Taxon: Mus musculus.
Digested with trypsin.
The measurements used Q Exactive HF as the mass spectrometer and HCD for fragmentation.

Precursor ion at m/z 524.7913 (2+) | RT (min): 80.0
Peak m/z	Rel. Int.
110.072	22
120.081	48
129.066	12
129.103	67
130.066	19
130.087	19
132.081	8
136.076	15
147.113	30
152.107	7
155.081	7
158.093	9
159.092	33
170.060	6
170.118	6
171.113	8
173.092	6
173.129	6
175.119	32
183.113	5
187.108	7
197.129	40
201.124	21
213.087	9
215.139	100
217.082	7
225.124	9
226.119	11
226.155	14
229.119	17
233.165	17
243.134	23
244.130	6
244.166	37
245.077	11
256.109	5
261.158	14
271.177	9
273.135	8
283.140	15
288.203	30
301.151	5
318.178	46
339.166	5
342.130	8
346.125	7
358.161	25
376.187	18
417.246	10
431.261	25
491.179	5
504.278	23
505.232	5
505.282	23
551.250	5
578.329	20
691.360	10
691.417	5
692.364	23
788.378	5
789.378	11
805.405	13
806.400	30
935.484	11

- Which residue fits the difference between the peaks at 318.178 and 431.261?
  The residue matching the gap of 113.083 is leucine or isoleucine (L/I), residue mass 113.084.

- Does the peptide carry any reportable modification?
  No, none to report.

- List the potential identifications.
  {"LEDLFIGNK": 0.99}

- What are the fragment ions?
  imm F 120.081; y1-H2O 129.103; y1-NH3 130.087; y1 147.113; a2 215.139; b2-H2O 225.124; b2 243.134; y2-NH3 244.130; y2 261.158; y3-NH3 301.151; y3 318.178; b3 358.161; int DLF 376.187; y4 431.261; int EDLF 505.232; y5 578.329; y6 691.417; y8 935.484